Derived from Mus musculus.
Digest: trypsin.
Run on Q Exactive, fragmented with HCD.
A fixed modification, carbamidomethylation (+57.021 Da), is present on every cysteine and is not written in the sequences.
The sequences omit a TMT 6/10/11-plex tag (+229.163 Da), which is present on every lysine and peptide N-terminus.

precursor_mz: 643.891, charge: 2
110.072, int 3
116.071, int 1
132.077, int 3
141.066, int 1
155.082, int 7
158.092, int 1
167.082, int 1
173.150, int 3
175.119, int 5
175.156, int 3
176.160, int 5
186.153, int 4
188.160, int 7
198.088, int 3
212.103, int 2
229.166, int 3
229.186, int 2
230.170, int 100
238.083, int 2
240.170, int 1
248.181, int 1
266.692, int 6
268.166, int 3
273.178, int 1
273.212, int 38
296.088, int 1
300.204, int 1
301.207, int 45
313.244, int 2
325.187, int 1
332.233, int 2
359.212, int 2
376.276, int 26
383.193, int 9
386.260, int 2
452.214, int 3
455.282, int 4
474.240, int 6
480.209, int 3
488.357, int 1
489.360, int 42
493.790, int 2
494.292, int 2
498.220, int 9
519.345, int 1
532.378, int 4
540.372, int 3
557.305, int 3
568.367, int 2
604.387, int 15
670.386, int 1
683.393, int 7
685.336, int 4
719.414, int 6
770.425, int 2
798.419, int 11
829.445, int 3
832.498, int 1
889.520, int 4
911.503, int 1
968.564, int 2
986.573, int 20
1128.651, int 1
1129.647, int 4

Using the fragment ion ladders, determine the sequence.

The precursor's neutral mass is 1285.767 Da, given m/z 643.891 and charge 2+.

From a start of water plus a proton (19.018), the y ions read from the C-terminal end:
y1 376.276: +357.258 = K(+229.16)
y2 489.360: +113.084 = L/I
y3 604.387: +115.027 = D
y4 719.414: +115.027 = D
y5 832.498: +113.084 = L/I
y6 889.520: +57.022 = G
y7 986.573: +97.053 = P
Taking the last y ion from MH+ leaves 300.20 = A with the terminal +229.16

b fragments, read from the N-terminus, starting with one proton (1.007):
b1 301.207: +300.200 = A with the terminal +229.16
b3 455.282: +154.075 = a gap consistent with G + P
b4 568.367: +113.085 = L/I
b5 683.393: +115.026 = D
b6 798.419: +115.026 = D
b7 911.503: +113.084 = L/I
The whole peptide (MH+ - H2O) lies 357.26 above the last b ion, matching K(+229.16)

The peptide comes out as APGIDDIK, calculated mass 1285.765 Da. The masses do not tell L from I, so that choice is not read from the ladders.

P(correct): 0.99
Identified fragments: internal PG = 155.08, tag ion = 230.17, internal PGI = 268.17, a_1 = 273.21, b_1 = 301.21, y_1 = 376.28, internal PGID = 383.19, b_3 = 455.28, y_2 = 489.36, y_7^2+ = 493.79, y_7^2+ iso1 = 494.29, internal PGIDD = 498.22, a_4 = 540.37, b_4 = 568.37, y_3 = 604.39, b_5 = 683.39, y_4 = 719.41, a_6 = 770.43, b_6 = 798.42, y_5 = 832.50, y_6 = 889.52, b_7 = 911.50, y_7-H2O = 968.56, y_7 = 986.57